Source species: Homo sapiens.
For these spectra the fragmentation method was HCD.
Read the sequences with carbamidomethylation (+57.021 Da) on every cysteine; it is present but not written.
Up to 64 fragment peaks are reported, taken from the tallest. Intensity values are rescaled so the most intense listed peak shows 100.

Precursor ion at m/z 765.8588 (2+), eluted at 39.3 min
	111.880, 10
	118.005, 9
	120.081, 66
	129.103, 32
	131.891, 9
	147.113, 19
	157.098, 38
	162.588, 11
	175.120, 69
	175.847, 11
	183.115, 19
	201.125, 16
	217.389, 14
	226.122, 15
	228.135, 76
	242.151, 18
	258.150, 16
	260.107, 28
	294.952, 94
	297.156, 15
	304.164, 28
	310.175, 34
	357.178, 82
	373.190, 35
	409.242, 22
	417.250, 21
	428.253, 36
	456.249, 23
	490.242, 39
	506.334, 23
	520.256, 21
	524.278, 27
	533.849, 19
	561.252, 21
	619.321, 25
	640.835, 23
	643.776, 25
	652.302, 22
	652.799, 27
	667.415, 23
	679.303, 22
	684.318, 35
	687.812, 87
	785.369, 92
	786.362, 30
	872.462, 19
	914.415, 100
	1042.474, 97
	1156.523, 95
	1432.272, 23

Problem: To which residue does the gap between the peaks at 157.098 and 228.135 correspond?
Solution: The peaks are 71.037 apart, matching alanine (A) with residue mass 71.037.

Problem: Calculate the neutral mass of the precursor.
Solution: 1529.703 Da; that is (m/z − 1.00728) times 2.

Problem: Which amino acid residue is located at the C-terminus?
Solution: R (arginine).

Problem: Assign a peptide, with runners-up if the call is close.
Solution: GVAFNQETGHWER (confidence 99%)

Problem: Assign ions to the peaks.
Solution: 914.415 y7 | 1042.474 y8 | 1156.523 y9 | 785.369 y6 | 687.812 y11++ | 228.135 b3 | 175.120 y1 | 120.081 F immonium | 490.242 y3 | 157.098 b2 | 684.318 y5 | 129.103 a2 | 304.164 y2 | 652.799 y10++ 13C | 643.776 y10-NH3++ | 679.303 y11-NH3++ | 652.302 y10++

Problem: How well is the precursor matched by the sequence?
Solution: By calculation the m/z is 765.8578, which means an error of +1.2 ppm.

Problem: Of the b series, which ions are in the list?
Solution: b2 and b3.

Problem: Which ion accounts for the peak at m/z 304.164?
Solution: mz=304.164; ion=y2; description=the last 2 residues (ER), charge 1+